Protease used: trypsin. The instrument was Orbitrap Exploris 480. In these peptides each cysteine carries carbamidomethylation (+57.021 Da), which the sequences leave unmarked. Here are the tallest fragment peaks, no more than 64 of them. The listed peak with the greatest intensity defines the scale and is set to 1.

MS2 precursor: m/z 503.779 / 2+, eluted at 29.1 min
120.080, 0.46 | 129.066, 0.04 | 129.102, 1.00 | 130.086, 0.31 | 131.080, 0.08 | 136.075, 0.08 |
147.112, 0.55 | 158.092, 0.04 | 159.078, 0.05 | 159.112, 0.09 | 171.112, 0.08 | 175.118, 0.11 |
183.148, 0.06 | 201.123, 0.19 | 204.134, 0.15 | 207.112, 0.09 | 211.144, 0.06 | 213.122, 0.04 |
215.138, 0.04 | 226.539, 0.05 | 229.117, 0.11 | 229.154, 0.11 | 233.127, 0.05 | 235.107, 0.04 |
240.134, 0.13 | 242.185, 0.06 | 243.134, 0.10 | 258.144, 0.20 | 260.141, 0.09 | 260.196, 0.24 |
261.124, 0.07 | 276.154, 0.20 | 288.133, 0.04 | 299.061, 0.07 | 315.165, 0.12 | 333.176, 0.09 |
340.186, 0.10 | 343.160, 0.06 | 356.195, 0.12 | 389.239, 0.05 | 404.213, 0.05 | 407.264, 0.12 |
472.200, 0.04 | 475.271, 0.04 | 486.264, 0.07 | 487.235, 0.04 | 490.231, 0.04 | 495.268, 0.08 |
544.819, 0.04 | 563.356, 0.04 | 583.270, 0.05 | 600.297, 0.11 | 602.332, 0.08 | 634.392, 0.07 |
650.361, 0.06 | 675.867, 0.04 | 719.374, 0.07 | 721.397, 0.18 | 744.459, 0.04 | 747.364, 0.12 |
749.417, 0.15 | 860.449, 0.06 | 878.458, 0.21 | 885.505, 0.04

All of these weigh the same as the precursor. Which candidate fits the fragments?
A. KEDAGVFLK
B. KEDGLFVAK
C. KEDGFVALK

A, peptide KEDAGVFLK. Ion types: b and y; matched: 11 for A, 6 for B and 8 for C.

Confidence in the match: 90%
Peaks accounted for: 120.080 (F immonium), 129.102 (y1-H2O), 130.086 (y1-NH3), 147.112 (y1), 240.134 (b2-H2O), 242.185 (y2-H2O), 258.144 (b2), 260.196 (y2), 343.160 (internal-DAGV), 407.264 (y3), 495.268 (precursor-NH3^2), 563.356 (y5), 583.270 (b6-NH3), 600.297 (b6), 634.392 (y6), 719.374 (a7), 747.364 (b7), 749.417 (y7), 860.449 (b8), 878.458 (y8)